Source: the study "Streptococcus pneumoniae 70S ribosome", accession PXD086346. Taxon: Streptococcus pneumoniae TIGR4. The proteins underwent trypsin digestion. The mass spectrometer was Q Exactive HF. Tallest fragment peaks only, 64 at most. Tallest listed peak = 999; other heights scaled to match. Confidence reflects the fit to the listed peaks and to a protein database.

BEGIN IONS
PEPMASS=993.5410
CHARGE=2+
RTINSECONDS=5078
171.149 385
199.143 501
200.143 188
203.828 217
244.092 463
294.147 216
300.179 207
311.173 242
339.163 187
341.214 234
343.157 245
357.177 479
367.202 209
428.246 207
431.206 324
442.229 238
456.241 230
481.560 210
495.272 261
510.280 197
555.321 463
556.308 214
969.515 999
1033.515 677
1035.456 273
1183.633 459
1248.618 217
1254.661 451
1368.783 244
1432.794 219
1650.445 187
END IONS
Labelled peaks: y2 +M[+15.9949]K 294.15; y3 +H 431.21; y8 1033.52; b2 +VV 199.14; b4 +EN 442.23; y8-64 969.52; a2 171.15; int. ENL-18 339.16; int. ENL 357.18; int. VENL 456.24
Peptide: VVENLLATLPTYLQHM[+15.9949]K, highly likely, 90%
Modifications: oxidation on M16
Calculated monoisotopic mass: 1985.0656 Da
Precursor error: +0.9 ppm
Intensity explained: 43%
Bond coverage: 5 of 16
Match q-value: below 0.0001
Source protein: Septation ring formation regulator EzrA (ezrA, Q97RK0)
Species: Streptococcus pneumoniae